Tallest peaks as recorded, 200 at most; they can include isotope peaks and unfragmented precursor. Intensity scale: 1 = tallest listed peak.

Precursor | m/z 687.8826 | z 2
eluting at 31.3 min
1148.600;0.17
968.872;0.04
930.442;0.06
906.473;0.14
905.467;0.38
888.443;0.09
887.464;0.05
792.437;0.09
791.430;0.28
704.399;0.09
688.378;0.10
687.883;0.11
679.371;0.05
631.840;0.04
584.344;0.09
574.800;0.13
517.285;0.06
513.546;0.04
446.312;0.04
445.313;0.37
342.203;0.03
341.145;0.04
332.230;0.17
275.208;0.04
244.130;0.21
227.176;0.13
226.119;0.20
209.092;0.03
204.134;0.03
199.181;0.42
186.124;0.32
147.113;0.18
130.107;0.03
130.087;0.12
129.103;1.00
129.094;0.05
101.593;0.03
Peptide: LLDKNSSGDIGKK (confidence 99%)
Modified residues: none
Chemical formula: C58H103N17O21
Bond coverage: 9 of 12
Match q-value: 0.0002
Protein match: SPARC-related modular calcium-binding protein 2 (SMOC2, Q9H3U7)
Order not shown by the fragments: S7-D9
Labelled peaks: [(129.103, "y1-H2O"), (130.087, "y1-NH3"), (130.107, "y1-H2O isotope"), (147.113, "y1"), (186.124, "GK internal"), (199.181, "a2"), (227.176, "b2"), (244.130, "DK internal"), (275.208, "y2"), (332.230, "y3"), (342.203, "b3"), (445.313, "y4"), (517.285, "y10++"), (574.800, "y11++"), (584.344, "b5"), (679.371, "parent-NH3++"), (687.883, "parent++"), (704.399, "y7"), (791.430, "y8"), (792.437, "y8 isotope"), (887.464, "y9-H2O"), (888.443, "y9-NH3"), (905.467, "y9"), (906.473, "y9 isotope"), (1148.600, "y11")]

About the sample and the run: The sample material stems from Homo sapiens. Human articular cartilage from osteoarthritis patients with or without type 2 diabetes was profiled to find protein (and lipid) differences linked to the metabolic osteoarthritis/diabetes phenotype. The proteomic part uses label-free shotgun LC-MS/MS of cartilage digests. Experimental condition: material: cartilage; clinical group: osteoarthritis. Proteins were cut into peptides with trypsin. Acquisition: HCD on Q Exactive.